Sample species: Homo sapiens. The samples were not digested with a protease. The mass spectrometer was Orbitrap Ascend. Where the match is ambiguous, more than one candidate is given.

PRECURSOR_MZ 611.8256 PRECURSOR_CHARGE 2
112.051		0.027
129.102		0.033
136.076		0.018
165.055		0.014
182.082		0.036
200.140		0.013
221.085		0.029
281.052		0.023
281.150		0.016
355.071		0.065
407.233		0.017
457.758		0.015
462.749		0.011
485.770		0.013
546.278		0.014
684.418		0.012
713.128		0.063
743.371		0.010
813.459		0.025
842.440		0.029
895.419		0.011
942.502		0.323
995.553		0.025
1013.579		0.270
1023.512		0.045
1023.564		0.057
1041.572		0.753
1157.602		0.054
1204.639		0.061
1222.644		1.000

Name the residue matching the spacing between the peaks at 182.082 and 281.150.
The difference is 99.068, which corresponds to valine (V), residue mass 99.068.

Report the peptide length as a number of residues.
10 residues long.

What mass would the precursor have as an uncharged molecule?
A neutral mass of 1221.637 Da follows from (m/z − 1.00728) × 2.

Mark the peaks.
y(1)+ +Y 182.08 | y(2)+ +V 281.15 | y(7)+ 895.42 | y(8)+ +K 1023.51 | b(2)+ +AK 200.14 | b(6)+ 684.42 | b(7)+ +E 813.46 | b(7)++ 407.23 | b(8)+ +E 942.50 | b(9)+ +V 1041.57 | b(8)-H2O++ 462.75 | b(9)-H2O+ 1023.56 | a(9)+ 1013.58 | prec+ 1222.64 | Imm-Y 136.08

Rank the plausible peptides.
AKKREAEEVY
Estimated confidence: near certain

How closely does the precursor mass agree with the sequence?
The error is +1.1 ppm, given a calculated m/z of 611.8250.

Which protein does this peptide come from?
Putative RNA-binding protein Luc7-like 2 (LUC7L2, Q9Y383), residues 164 to 173.

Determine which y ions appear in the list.
y1, y2, y7 and y8.